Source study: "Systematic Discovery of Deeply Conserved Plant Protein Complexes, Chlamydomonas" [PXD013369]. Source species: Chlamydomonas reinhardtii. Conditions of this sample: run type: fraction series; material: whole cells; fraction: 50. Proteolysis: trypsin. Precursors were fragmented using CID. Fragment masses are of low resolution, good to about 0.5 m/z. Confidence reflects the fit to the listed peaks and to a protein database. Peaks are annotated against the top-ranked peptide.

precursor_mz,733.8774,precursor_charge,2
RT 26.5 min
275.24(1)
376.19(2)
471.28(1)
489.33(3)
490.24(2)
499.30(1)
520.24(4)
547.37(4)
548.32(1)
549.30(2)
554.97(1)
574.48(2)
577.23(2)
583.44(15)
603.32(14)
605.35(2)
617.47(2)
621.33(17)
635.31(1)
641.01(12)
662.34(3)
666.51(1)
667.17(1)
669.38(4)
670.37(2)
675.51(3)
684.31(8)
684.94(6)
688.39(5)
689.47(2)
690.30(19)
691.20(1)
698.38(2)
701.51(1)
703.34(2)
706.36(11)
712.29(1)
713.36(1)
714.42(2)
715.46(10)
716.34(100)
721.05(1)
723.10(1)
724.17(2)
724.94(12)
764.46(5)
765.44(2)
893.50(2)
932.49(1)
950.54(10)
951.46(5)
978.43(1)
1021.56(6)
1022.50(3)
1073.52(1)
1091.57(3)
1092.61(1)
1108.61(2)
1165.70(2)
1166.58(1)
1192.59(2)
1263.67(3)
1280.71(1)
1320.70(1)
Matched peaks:
376.19 y4
489.33 y5
583.44 y12^2
617.47 y6
641.01 y13^2
684.31 y14^2
703.34 b8
724.94 parent-H2O^2
764.46 y7
765.44 y7 isotope
893.50 y8
950.54 y9
951.46 y9 isotope
1021.56 y10
1022.50 y10 isotope
1192.59 b12
1320.70 b14
First choice: VSDGSAGEFKLTAGK, probability 99%
Mods: none | Monoisotopic mass: 1465.7413 Da | Precursor error: -0.7 ppm | Explained intensity: 27% | Backbone bonds with an ion: 12 of 14 | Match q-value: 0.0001 | From protein: Calreticulin (Q9STD3) | Position in protein: 41-55 | Taxon: Chlamydomonas reinhardtii | Measured neutral mass: 1465.740 Da